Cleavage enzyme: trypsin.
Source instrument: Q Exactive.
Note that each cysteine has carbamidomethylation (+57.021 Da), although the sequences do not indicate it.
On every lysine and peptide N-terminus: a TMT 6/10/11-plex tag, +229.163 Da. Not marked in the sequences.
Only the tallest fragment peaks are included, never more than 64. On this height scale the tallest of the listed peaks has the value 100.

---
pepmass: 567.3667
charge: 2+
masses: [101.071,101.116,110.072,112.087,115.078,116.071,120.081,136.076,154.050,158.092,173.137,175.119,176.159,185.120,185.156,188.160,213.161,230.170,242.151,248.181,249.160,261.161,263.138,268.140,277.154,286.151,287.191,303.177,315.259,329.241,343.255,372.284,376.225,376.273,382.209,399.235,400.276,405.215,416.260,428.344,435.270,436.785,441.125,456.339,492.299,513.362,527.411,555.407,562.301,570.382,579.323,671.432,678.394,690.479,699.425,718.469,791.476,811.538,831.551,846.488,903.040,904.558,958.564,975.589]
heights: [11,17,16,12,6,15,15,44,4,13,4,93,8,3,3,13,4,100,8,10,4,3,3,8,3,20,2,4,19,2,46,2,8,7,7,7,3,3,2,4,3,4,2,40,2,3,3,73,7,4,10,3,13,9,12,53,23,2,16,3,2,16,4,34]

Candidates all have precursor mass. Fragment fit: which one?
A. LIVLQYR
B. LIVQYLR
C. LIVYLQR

It's C: LIVYLQR. Matched b and y ion counts: 7 for A, 7 for B and 11 for C.

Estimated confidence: very strong
Annotated peaks:
mz,ion
175.119,y1
303.177,y2
416.260,y3
579.323,y4
678.394,y5
791.476,y6
343.255,b1
456.339,b2
555.407,b3
718.469,b4
831.551,b5
158.092,y1-NH3
286.151,y2-NH3
399.235,y3-NH3
562.301,y4-NH3
315.259,a1
428.344,a2
527.411,a3
213.161,internal IV
242.151,internal LQ
249.160,internal YL-CO
263.138,internal VY
277.154,internal YL
376.225,internal IVY
405.215,internal YLQ
101.071,imm. Q
112.087,imm. R-NH3
136.076,imm. Y
230.170,intact tag